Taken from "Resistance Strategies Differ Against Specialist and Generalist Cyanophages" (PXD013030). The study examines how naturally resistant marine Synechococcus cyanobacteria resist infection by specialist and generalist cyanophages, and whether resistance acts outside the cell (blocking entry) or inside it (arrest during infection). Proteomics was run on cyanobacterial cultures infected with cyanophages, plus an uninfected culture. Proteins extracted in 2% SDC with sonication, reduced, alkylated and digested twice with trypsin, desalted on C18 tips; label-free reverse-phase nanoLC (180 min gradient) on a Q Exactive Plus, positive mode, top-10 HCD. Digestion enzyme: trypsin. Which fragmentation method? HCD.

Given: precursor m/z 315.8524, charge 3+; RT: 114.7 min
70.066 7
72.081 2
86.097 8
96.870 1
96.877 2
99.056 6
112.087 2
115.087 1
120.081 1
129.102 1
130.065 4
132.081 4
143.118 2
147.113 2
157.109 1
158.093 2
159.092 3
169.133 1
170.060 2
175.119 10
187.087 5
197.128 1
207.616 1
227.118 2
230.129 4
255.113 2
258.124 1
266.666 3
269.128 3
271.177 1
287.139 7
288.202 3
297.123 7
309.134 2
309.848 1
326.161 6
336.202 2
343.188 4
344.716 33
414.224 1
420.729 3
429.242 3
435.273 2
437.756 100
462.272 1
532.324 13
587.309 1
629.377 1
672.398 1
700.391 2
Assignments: 175.119: y1 | 288.202: y2 | 435.273: y3 | 532.324: y4 | 266.666: y4++ | 344.716: y5++ | 437.756: y6++ | 258.124: b2 | 414.224: b3 | 207.616: b3++ | 157.109: y1-H2O | 158.093: y1-NH3 | 271.177: y2-NH3 | 336.202: y5-NH3++ | 429.242: y6-NH3++ | 230.129: a2 | 309.848: precursor-H2O+++ | 343.188: internal WR | 587.309: internal WRPF | 70.066: Imm-P | 86.097: Imm-L/I | 112.087: Imm-R-NH3 | 120.081: Imm-F | 159.092: Imm-W
Candidate peptides:
  AWRPFLR, 0.99
Calculated mass: 944.5345 Da | Precursor mass error: +1.0 ppm | Explained intensity: 74% | Bond coverage: 6 of 6 | Neutral mass: 944.535 Da